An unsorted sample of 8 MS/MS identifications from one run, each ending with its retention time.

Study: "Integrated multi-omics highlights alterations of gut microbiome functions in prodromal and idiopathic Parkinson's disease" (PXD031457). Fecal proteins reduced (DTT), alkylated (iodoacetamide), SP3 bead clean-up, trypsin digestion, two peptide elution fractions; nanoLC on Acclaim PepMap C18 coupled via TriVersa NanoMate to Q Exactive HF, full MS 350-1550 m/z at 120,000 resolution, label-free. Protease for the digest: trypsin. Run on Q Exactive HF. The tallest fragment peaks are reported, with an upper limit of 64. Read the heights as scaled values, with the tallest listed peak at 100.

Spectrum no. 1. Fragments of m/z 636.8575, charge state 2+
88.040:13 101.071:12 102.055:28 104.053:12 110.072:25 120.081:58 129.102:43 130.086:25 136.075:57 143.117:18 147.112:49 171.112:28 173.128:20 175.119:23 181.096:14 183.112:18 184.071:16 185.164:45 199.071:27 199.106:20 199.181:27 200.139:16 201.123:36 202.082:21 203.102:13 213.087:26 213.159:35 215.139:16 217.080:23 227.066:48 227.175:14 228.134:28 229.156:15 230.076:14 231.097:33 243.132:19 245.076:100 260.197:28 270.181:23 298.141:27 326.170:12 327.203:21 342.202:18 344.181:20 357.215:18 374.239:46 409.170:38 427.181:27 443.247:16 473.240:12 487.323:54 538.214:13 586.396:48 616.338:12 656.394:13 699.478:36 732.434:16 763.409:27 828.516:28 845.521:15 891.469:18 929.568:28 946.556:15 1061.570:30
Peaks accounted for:
m/z 147.112: y1 +K
m/z 260.197: y2 +L
m/z 374.239: y3 +N
m/z 487.323: y4 +L
m/z 828.516: y7 +N[Deamidated]II
m/z 929.568: y8 +T
m/z 245.076: b2 +ED
m/z 129.102: y1-H2O
m/z 130.086: y1-NH3
m/z 357.215: y3-NH3
m/z 227.066: b2-H2O
m/z 427.181: b4-H2O
m/z 102.055: a1
m/z 217.080: a2
m/z 342.202: internal-N[Deamidated]II
m/z 443.247: internal-TN[Deamidated]II
m/z 88.040: D immonium
Best hit: EDVTN[Deamidated]IILNLK
Conf.: 95%
Other contenders: nothing close
Elution time: 100.6 minutes

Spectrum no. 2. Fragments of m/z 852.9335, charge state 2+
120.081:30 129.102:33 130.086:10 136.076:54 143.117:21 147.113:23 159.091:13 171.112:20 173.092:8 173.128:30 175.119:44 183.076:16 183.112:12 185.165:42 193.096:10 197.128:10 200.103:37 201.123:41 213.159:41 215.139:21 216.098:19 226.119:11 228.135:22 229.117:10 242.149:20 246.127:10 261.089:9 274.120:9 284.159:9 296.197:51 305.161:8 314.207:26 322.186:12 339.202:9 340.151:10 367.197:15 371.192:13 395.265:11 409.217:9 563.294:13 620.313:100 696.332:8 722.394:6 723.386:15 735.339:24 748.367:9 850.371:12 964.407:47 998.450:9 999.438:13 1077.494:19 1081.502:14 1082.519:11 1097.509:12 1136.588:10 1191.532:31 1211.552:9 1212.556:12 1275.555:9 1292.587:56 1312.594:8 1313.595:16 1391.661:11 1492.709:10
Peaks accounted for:
m/z 175.119: y1 +R
m/z 322.186: y2 +F
m/z 409.217: y3 +S
m/z 563.294: y5 +PG
m/z 620.313: y6 +G
m/z 735.339: y7 +S[Formyl]
m/z 850.371: y8 +D
m/z 964.407: y9 +N
m/z 1077.494: y10 +L
m/z 1191.532: y11 +N
m/z 1292.587: y12 +T
m/z 1391.661: y13 +V
m/z 696.332: y13^2
m/z 1492.709: y14 +T
m/z 213.159: b2 +VI
m/z 314.207: b3 +T
m/z 305.161: y2-NH3
m/z 1275.555: y12-NH3
m/z 296.197: b3-H2O
m/z 395.265: b4-H2O
m/z 185.165: a2
m/z 173.128: internal-TV-CO
m/z 183.112: internal-TV-H2O
m/z 197.128: internal-IT-H2O
m/z 201.123: internal-TV
m/z 215.139: internal-IT
m/z 216.098: internal-TN
m/z 228.135: internal-NL
m/z 120.081: F immonium
Best hit: VITVTNLNDS[Formyl]GPGSFR
Conf.: 90%
Other contenders: nothing close
Elution time: 78.6 minutes

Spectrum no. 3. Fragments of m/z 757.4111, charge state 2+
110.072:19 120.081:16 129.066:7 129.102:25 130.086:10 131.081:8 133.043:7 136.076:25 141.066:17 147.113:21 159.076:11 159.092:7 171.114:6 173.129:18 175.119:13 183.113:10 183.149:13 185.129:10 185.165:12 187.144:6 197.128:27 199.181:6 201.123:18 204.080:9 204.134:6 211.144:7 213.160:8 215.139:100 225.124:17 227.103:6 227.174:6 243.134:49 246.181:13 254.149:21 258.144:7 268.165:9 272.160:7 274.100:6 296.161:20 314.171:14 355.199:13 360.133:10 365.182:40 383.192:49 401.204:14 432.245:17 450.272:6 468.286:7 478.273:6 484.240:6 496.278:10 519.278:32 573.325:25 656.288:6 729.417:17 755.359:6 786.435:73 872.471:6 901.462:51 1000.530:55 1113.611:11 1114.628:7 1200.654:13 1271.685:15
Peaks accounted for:
m/z 147.113: y1 +K
m/z 246.181: y2 +V
m/z 432.245: y4 +GE
m/z 519.278: y5 +S
m/z 729.417: y7 +PI
m/z 786.435: y8 +G
m/z 901.462: y9 +D
m/z 1000.530: y10 +V
m/z 1113.611: y11 +I
m/z 1200.654: y12 +S
m/z 1271.685: y13 +A
m/z 243.134: b2 +EI
m/z 314.171: b3 +A
m/z 401.204: b4 +S
m/z 129.102: y1-H2O
m/z 130.086: y1-NH3
m/z 225.124: b2-H2O
m/z 296.161: b3-H2O
m/z 383.192: b4-H2O
m/z 496.278: b5-H2O
m/z 215.139: a2
m/z 131.081: internal-AS-CO
m/z 141.066: internal-AS-H2O
m/z 159.076: internal-AS
m/z 173.129: internal-SI-CO
m/z 183.113: internal-SI-H2O
m/z 183.149: internal-PI-CO
m/z 185.129: internal-IA
m/z 185.165: internal-IV-CO
m/z 201.123: internal-SI
m/z 211.144: internal-PI
m/z 213.160: internal-IV
m/z 254.149: internal-IAS-H2O
m/z 258.144: internal-ISG
m/z 268.165: internal-GPI
m/z 272.160: internal-IAS
m/z 355.199: internal-GPIS
m/z 484.240: internal-PISGE
Best hit: EIASIVDGPISGEVK
Conf.: 99%
Other contenders: nothing close
Elution time: 79.9 minutes

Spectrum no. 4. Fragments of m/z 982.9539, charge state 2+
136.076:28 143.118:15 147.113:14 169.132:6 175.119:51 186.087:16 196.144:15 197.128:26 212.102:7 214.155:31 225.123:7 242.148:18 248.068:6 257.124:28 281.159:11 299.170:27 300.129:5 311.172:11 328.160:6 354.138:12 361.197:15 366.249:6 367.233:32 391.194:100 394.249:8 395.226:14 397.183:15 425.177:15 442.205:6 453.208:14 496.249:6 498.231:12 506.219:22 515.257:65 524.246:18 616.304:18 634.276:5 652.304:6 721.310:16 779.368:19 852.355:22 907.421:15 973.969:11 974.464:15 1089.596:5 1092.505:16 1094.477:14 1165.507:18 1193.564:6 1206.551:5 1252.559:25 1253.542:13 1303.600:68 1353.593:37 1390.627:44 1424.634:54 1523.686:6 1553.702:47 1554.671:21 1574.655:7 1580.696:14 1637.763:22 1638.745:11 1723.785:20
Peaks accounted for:
m/z 175.119: y1 +R
m/z 391.194: y3 +SE
m/z 506.219: y4 +N[Deamidated]
m/z 634.276: y5 +Q
m/z 721.310: y6 +S
m/z 852.355: y7 +M
m/z 1094.477: y9 +LE
m/z 1165.507: y10 +A
m/z 1252.559: y11 +S
m/z 1353.593: y12 +T
m/z 1424.634: y13 +A
m/z 1523.686: y14 +V
m/z 1580.696: y15 +G
m/z 1637.763: y16 +G
m/z 257.124: b3 +AAN
m/z 328.160: b4 +A
m/z 442.205: b6 +GG
m/z 425.177: b6-NH3
m/z 524.246: b7-NH3
m/z 186.087: internal-AGG
m/z 300.129: internal-NAGG
Best hit: AANAGGVATSALEMSQN[Deamidated]SER
Conf.: 99%
Other contenders: nothing close
Elution time: 65.0 minutes

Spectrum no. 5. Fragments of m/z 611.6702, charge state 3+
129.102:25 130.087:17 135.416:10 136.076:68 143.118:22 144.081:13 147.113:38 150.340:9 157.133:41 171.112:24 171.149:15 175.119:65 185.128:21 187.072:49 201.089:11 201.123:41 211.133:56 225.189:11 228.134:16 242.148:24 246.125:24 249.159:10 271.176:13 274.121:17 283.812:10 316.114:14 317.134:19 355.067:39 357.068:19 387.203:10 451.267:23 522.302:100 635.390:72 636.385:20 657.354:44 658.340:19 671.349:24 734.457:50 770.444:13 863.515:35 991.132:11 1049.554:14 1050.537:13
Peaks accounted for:
m/z 175.119: y1 +R
m/z 451.267: y3 +YL
m/z 522.302: y4 +A
m/z 635.390: y5 +I
m/z 734.457: y6 +V
m/z 863.515: y7 +E
m/z 1049.554: y9 +GE
m/z 274.121: b2 +C[Carbamidomethyl]L
m/z 387.203: b3 +L
m/z 671.349: b7
m/z 271.176: y2-NH3
m/z 246.125: a2
m/z 143.118: internal-LG-CO
m/z 157.133: internal-IA-CO
m/z 171.112: internal-LG
m/z 185.128: internal-IA
m/z 187.072: internal-GE
m/z 228.134: internal-LGG
m/z 316.114: internal-GEE
m/z 136.076: Y immonium
Best hit: C[Carbamidomethyl]LLGGLGLGEEVIAYLR
Conf.: 99%
Other contenders: nothing close
Elution time: 125.5 minutes

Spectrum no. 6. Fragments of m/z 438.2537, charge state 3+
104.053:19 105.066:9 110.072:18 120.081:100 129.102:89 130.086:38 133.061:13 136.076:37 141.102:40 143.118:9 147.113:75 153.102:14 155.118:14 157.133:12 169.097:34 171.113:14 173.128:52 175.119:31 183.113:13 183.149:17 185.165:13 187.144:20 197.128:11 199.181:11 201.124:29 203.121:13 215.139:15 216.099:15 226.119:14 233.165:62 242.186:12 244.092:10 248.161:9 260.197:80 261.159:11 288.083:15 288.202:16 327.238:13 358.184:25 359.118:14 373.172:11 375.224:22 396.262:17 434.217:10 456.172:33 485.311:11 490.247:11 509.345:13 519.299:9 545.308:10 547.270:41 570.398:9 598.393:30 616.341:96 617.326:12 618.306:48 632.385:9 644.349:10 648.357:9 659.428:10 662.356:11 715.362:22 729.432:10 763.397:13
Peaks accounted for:
m/z 147.113: y1 +K
m/z 260.197: y2 +L
m/z 375.224: y3 +D
m/z 490.247: y4 +N[Deamidated]
m/z 547.270: y5 +G
m/z 618.306: y6 +A
m/z 715.362: y7 +P
m/z 358.184: y7^2
m/z 327.238: b3 +KVV
m/z 598.393: b6 +ISA
m/z 129.102: y1-H2O
m/z 130.086: y1-NH3
m/z 242.186: y2-H2O
m/z 155.118: b3-H2O^2
m/z 509.345: b5-H2O
m/z 570.398: a6
m/z 226.119: internal-PAG
m/z 244.092: internal-AGN[Deamidated]
m/z 288.083: internal-GN[Deamidated]D
m/z 359.118: internal-AGN[Deamidated]D
m/z 456.172: internal-PAGN[Deamidated]D
Best hit: KVVISAPAGN[Deamidated]DLK
Conf.: 98%
Other contenders: nothing close
Elution time: 49.3 minutes

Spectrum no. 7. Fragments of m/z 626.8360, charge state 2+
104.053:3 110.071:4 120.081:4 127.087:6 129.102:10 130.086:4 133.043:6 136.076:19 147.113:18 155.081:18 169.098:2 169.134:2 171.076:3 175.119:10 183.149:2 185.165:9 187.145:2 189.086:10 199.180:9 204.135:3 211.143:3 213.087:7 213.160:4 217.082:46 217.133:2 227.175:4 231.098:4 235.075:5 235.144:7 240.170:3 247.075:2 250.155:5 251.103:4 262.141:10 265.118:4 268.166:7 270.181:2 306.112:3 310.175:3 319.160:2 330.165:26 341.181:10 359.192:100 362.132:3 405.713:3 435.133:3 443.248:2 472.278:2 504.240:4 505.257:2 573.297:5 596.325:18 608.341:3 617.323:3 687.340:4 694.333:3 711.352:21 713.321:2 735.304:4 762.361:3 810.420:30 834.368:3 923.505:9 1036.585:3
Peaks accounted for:
m/z 175.119: y1 +R
m/z 596.325: y5
m/z 711.352: y6 +N[Deamidated]
m/z 810.420: y7 +V
m/z 405.713: y7^2
m/z 923.505: y8 +I
m/z 1036.585: y9 +L
m/z 217.082: b2 +SE
m/z 330.165: b3 +L
m/z 443.248: b4 +I
m/z 189.086: a2
m/z 110.071: H immonium
Best hit: SELIVN[Deamidated]GNHIR
Conf.: 99%
Other contenders: nothing close
Elution time: 50.7 minutes

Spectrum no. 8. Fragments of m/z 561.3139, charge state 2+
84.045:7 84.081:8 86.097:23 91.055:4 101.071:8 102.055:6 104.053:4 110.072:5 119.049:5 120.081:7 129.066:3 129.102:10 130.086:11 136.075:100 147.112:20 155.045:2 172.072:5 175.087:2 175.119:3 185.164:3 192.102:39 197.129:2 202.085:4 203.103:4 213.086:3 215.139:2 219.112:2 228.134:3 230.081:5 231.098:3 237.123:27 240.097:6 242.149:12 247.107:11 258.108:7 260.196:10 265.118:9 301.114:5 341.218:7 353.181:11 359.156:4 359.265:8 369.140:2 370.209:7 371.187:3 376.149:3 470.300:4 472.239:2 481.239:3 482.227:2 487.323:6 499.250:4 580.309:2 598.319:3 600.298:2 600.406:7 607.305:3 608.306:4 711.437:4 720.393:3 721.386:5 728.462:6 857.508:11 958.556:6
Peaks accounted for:
m/z 147.112: y1 +K
m/z 260.196: y2 +I
m/z 359.265: y3 +V
m/z 487.323: y4 +Q
m/z 600.406: y5 +L
m/z 728.462: y6 +Q
m/z 857.508: y7 +Q[Deamidated]
m/z 958.556: y8 +T
m/z 265.118: b2 +YT
m/z 129.102: y1-H2O
m/z 130.086: y1-NH3
m/z 470.300: y4-NH3
m/z 711.437: y6-NH3
m/z 247.107: b2-H2O
m/z 376.149: b3-H2O
m/z 237.123: a2
m/z 203.103: internal-TQ[Deamidated]-CO
m/z 213.086: internal-TQ[Deamidated]-H2O
m/z 228.134: internal-QV
m/z 231.098: internal-TQ[Deamidated]
m/z 242.149: internal-QL
m/z 258.108: internal-Q[Deamidated]Q
m/z 341.218: internal-LQV
m/z 359.156: internal-TQ[Deamidated]Q
m/z 370.209: internal-QLQ
m/z 472.239: internal-TQ[Deamidated]QL
m/z 499.250: internal-Q[Deamidated]QLQ
m/z 84.045: Q-NH3 immonium
m/z 84.081: K-NH3 immonium
m/z 86.097: L/I immonium
m/z 101.071: Q immonium
m/z 136.075: Y immonium
Best hit: YTQ[Deamidated]QLQVIK
Conf.: 99%
Other contenders: nothing close
Elution time: 55.1 minutes